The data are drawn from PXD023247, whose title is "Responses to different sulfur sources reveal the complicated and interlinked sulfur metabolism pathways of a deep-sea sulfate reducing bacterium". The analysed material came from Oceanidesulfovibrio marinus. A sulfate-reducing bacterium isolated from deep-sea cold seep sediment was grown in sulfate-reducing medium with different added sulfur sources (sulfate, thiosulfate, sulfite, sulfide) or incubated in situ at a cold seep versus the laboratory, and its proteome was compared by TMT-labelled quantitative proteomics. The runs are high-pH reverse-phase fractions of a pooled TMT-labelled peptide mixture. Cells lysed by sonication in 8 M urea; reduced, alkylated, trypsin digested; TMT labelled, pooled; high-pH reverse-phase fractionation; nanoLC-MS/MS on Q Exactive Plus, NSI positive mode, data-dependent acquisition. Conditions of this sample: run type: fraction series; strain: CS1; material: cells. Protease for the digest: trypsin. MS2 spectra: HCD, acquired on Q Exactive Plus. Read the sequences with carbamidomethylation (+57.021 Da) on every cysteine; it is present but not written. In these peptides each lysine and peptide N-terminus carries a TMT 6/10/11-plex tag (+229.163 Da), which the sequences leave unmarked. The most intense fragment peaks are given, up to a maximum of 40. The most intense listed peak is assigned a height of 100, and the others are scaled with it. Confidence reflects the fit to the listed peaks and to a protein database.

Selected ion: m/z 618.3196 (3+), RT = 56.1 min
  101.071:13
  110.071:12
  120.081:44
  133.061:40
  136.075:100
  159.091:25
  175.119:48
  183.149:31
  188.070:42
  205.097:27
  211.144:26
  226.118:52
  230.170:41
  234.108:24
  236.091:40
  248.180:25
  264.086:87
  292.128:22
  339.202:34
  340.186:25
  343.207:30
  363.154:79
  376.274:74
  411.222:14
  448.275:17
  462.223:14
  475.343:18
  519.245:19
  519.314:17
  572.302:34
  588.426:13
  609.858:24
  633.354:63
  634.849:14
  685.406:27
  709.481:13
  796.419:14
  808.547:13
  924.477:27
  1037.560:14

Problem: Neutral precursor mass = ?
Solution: The calculation (m/z − 1.00728) × 3 returns 1851.937 Da.

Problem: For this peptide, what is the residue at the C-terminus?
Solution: Tryptophan, W.

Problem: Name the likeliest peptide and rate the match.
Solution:
1. FAANYQLPIEANSW: 99%

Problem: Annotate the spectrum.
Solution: 101.071 Q immonium | 120.081 F immonium | 136.075 Y immonium | 159.091 W immonium | 205.097 y1 | 230.170 intact tag | 292.128 y2 | 339.202 int. QLP | 340.186 int. PIE | 411.222 int. PIEA | 448.275 b2 | 519.314 b3 | 633.354 b4 | 796.419 b5 | 924.477 b6 | 1037.560 b7

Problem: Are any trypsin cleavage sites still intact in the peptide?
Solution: No, none.

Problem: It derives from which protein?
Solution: HD family phosphohydrolase (DQK91_03820, A0A6P1ZL16), residues 163 to 176.

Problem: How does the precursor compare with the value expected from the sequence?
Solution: The error is +0.6 ppm, given a calculated m/z of 618.3192.